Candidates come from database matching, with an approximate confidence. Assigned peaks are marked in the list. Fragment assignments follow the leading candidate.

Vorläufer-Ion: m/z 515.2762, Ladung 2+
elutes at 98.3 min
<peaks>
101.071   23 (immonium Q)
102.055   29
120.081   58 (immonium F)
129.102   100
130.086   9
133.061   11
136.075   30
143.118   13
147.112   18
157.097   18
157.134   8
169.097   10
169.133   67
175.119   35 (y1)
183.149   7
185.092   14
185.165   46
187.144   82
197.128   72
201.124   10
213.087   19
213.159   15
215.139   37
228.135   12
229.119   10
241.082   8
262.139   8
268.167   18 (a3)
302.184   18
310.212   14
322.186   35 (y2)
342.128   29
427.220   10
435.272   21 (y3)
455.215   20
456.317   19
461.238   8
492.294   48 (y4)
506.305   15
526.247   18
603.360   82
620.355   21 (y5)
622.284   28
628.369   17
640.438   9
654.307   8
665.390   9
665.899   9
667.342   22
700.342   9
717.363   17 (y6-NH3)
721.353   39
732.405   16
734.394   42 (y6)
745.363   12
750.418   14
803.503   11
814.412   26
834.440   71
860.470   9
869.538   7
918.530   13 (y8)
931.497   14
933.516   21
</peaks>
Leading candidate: (-17.03)-QAINQGLFR [confident, 99%]
Mods: cyclisation to pyroglutamate on the N-terminus
Molecular formula: C46H72N14O13
Calculated mass: 1028.5403 Da
Precursor mass error: -2.4 ppm
Share of listed intensity explained: 21%
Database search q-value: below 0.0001
Order taken from the database: A2-I3

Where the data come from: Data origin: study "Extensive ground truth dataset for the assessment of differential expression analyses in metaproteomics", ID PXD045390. Protein digestion was performed with trypsin. Acquisition: HCD on Orbitrap Exploris 480.